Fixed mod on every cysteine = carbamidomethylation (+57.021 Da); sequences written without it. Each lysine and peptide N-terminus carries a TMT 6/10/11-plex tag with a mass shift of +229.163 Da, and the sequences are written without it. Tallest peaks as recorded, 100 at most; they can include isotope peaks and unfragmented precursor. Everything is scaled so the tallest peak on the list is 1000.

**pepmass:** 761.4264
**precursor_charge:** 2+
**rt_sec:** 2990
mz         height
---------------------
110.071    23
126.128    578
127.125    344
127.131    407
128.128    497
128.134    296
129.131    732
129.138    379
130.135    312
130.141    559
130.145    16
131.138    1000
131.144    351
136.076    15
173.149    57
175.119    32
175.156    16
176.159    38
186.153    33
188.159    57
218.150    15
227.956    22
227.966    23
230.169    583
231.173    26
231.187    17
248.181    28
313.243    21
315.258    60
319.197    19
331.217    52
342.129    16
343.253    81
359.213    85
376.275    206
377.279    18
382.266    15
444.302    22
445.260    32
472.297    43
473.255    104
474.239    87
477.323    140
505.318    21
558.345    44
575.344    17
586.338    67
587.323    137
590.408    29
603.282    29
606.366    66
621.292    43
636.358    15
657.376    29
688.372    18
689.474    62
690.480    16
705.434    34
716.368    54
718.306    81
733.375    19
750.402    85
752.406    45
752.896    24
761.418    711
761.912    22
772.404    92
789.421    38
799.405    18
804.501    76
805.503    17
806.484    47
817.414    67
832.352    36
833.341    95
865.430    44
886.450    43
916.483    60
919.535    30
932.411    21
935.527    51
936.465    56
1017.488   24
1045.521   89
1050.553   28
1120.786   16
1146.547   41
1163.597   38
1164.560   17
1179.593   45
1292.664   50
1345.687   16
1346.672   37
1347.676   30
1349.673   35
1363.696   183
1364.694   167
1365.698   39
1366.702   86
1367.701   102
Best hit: LEDETVETK
How sure: high, 99%
Mass error: +2.8 ppm
Matched intensity: 68%
Bond coverage: 8 of 8
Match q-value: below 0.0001
Neutral mass: 1520.838 Da
Interpreted peaks:
ion	m/z
reporter	126.128
reporter	127.125
reporter	127.131
reporter	128.128
reporter	128.134
reporter	129.131
reporter	129.138
reporter	130.135
reporter	130.141
reporter	130.145
reporter	131.138
reporter	131.144
tag ion	230.169
tag ion 13C	231.173
a1	315.258
b1	343.253
y1	376.275
y1 13C	377.279
a2	444.302
b2	472.297
y2	477.323
b3	587.323
y3	606.366
a4	688.372
y4	705.434
b4	716.368
a5	789.421
b5-H2O	799.405
y5	806.484
b5	817.414
b6	916.483
y6	935.527
b7	1045.521
y7	1050.553
y8	1179.593

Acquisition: The sample derives from Drosophila melanogaster. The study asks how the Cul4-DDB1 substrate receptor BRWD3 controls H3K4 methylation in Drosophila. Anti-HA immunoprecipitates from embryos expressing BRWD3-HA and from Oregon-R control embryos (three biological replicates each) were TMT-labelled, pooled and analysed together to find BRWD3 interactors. Sample conditions: material: embryos; time: 18-24 h after egg laying; extract: anti-HA immunoprecipitation; mixed conditions: BRWD3-HA IP and Oregon-R control IP, 3 replicates each. Cleavage enzyme: trypsin. MS2 spectra: HCD, acquired on Orbitrap Fusion.